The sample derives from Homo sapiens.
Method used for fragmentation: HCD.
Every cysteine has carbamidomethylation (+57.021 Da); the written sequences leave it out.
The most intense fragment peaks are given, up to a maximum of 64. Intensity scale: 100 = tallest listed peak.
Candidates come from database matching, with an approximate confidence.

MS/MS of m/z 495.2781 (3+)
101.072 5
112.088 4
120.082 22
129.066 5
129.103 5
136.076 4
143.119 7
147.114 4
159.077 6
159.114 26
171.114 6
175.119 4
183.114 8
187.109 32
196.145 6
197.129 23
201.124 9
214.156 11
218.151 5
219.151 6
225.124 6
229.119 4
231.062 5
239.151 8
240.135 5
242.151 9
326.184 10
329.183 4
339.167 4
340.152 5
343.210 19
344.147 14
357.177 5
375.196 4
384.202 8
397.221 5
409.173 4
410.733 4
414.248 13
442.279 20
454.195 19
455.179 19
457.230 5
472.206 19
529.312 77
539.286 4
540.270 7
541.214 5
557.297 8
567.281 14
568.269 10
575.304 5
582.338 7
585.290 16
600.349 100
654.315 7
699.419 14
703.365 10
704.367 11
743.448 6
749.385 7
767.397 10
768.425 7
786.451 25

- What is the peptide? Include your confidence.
  QIDDILSVASVRPA (99%)

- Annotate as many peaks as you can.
  a1: 101.072
Imm-R-NH3: 112.088
int(VA-CO): 143.119
int(AS): 159.077
int(VA): 171.114
int(LS-H2O): 183.114
y2: 187.109
int(LS): 201.124
a2: 214.156
b2-NH3: 225.124
int(ID): 229.119
int(DD): 231.062
b2: 242.151
y3-NH3: 326.184
a3: 329.183
b3-H2O: 339.167
b3-NH3: 340.152
y3: 343.210
int(IDD): 344.147
b3: 357.177
int(ASVR): 414.248
y4: 442.279
b4-H2O: 454.195
b4-NH3: 455.179
int(IDDI): 457.230
b4: 472.206
y5: 529.312
a5: 557.297
b5-H2O: 567.281
b5-NH3: 568.269
y6-H2O: 582.338
b5: 585.290
y6: 600.349
y7: 699.419
b7-H2O: 767.397
y8: 786.451